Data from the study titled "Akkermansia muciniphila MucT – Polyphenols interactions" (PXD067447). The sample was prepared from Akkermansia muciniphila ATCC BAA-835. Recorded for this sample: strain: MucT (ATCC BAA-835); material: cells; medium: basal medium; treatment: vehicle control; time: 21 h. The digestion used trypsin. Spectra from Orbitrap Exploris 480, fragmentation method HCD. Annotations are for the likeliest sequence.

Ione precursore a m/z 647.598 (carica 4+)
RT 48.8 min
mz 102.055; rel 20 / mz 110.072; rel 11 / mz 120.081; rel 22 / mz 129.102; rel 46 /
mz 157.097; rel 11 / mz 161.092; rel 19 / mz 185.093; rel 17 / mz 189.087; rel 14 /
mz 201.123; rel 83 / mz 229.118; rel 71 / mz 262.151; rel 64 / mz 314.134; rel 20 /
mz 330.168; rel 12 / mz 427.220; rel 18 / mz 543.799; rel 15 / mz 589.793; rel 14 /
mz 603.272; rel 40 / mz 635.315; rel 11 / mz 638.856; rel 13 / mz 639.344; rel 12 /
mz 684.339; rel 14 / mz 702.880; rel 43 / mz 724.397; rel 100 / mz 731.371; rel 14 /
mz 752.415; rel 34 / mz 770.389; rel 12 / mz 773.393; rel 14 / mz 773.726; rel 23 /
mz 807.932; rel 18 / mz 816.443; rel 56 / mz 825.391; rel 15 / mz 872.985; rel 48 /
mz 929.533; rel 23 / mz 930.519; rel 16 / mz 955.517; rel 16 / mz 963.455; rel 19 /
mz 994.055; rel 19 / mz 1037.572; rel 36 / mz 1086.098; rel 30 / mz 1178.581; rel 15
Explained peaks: y2 = 262.151, y5 = 603.272, y6 = 731.371, y8 = 963.455, y10 = 1178.581, y10++ = 589.793, y12++ = 702.880, y13++ = 752.415, y14++ = 816.443, y15++ = 872.985, y16++ = 929.533, y17++ = 994.055, y18++ = 1037.572, y19++ = 1086.098, y19+++ = 724.397, b2 = 229.118, b3 = 330.168, y14-NH3++ = 807.932, b8-H2O = 825.391, a2 = 201.123, int SP-CO = 157.097, int TS-CO = 161.092, int SP = 185.093, int TS = 189.087, int PSE = 314.134, int PSEI = 427.220, immonium E = 102.055
Match: VETSPSEIIQVLISKTMKPEDSR, 0.99
Share of listed intensity explained: 80%
Backbone bonds with an ion: 15 of 22
Protein: Pyruvate, phosphate dikinase (Amuc_1974, B2UNS1)
Position in protein: 534-556
Species: Akkermansia muciniphila